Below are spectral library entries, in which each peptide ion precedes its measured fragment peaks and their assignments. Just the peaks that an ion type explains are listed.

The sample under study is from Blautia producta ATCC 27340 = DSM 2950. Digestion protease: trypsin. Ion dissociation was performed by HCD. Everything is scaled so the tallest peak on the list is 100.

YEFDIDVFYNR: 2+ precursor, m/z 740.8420
102.055 53 imm. E
120.080 51 imm. F
136.075 100 imm. Y
175.118 18 y1
265.117 49 a2
293.112 32 b2
599.287 21 y4
698.358 29 y5
813.378 42 y6
926.467 20 y7
1041.493 21 y8
1188.555 38 y9
Confidence: near certain, 99%

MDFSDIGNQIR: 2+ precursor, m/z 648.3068
104.052 60 imm. M
120.080 96 imm. F
175.118 33 y1
219.078 17 a2
247.073 48 b2
286.138 100 int(DIG)
587.325 94 y5
700.406 66 y6
815.430 46 y7
902.468 82 y8
1049.543 38 y9
1164.548 22 y10
Confidence: near certain, 99%

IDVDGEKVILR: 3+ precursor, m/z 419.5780
102.054 53 imm. E
175.118 42 y1
201.122 37 a2
229.117 24 b2
288.201 23 y2
314.725 11 y5 2+
387.148 17 int(DVDG)
401.284 45 y3
407.758 46 y7 2+
465.272 76 y8 2+
500.351 62 y4
514.802 39 y9 2+
572.318 100 y10 2+
628.447 54 y5
757.483 18 y6
814.504 49 y7
929.534 81 y8
Confidence: near certain, 99%

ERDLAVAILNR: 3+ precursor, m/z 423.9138
102.055 22 a1
158.091 11 y1-NH3
175.118 48 y1
272.133 12 y2-NH3
289.160 19 y2
401.177 9 b3
402.245 69 y3
514.261 20 b4
515.329 46 y4
557.300 25 a5
585.296 100 b5
586.371 61 y5
684.365 44 b6
727.407 13 a7
755.405 30 b7
Confidence: near certain, 99%